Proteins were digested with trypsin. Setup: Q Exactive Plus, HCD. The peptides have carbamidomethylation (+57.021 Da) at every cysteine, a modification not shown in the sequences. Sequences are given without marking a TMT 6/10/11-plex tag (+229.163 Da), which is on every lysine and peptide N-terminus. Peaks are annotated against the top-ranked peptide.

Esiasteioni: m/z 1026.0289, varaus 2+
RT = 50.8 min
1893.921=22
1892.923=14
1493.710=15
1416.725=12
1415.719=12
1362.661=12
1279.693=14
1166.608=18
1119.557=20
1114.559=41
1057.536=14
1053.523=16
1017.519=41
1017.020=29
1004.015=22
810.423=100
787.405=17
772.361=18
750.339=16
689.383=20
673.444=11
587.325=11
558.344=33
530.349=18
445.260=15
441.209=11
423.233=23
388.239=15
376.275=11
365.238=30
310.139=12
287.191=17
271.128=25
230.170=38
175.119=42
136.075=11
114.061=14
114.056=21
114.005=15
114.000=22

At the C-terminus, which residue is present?
Arginine (R).

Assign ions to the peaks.
175.119 y1+ | 423.233 y3+ | 772.361 y6+ | 1362.661 y11+ | 1493.710 y12+ | 287.191 b1+ | 388.239 b2+ | 445.260 b3+ | 558.344 b4+ | 689.383 b5+ | 1053.523 b8+ | 1166.608 b9+ | 1279.693 b10+ | 530.349 a4+ | 1017.020 precursor-H2O++ | 1017.519 precursor-NH3++ | 136.075 imm(Y) | 230.170 whole tag

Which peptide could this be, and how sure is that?
GTGIMNSYLLGYETFR (99%)

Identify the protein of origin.
Large ribosomal subunit assembly factor BipA (typA, A0A6P1ZH34), residues 461 to 476.